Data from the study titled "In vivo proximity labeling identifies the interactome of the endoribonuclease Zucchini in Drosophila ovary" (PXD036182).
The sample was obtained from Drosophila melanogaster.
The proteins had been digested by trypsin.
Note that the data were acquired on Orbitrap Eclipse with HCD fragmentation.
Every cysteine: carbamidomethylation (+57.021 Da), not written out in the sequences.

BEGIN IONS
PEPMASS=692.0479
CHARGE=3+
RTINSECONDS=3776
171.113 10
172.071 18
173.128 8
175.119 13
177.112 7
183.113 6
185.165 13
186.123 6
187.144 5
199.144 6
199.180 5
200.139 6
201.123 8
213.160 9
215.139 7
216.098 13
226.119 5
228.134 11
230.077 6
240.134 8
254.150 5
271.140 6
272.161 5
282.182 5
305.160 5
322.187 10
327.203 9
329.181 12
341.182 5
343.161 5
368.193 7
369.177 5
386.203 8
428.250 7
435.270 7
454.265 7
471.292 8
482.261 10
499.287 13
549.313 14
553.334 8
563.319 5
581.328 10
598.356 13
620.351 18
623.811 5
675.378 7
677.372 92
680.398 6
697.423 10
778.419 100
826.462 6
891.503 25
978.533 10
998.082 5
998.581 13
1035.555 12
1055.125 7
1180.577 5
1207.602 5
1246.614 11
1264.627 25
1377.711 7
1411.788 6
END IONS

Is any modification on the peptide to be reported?
Modifications to report: none.

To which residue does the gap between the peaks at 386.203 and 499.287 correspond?
The gap equals 113.084 and corresponds to leucine or isoleucine (L/I), which has a residue mass of 113.084.

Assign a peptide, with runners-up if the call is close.
GITNLVVIGGDGSLTGANLFR [99%]

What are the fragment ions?
171.113: b2+
173.128: internal SL-CO
175.119: y1+
183.113: internal SL-H2O
185.165: internal LV-CO
187.144: internal IT-CO
199.144: internal VV
200.139: internal NL-CO
201.123: internal SL
213.160: internal LV
215.139: internal IT
216.098: internal TN
228.134: internal NL
230.077: internal GGD
254.150: b3-H2O+
272.161: b3+
305.160: y2-NH3+
322.187: y2+
327.203: internal NLV
329.181: internal ITN
343.161: internal IGGD
368.193: b4-H2O+
369.177: b4-NH3+
386.203: b4+
428.250: internal TNLV
435.270: y3+
471.292: a5+
482.261: b5-NH3+
499.287: b5+
549.313: y4+
581.328: b6-NH3+
598.356: b6+
620.351: y5+
623.811: y13-H2O++
677.372: y6+
680.398: b7-NH3+
697.423: b7+
778.419: y7+
891.503: y8+
978.533: y9+
1035.555: y10+
1207.602: y12+
1246.614: y13-H2O+
1264.627: y13+
1377.711: y14+

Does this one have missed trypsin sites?
Missed cleavages: none.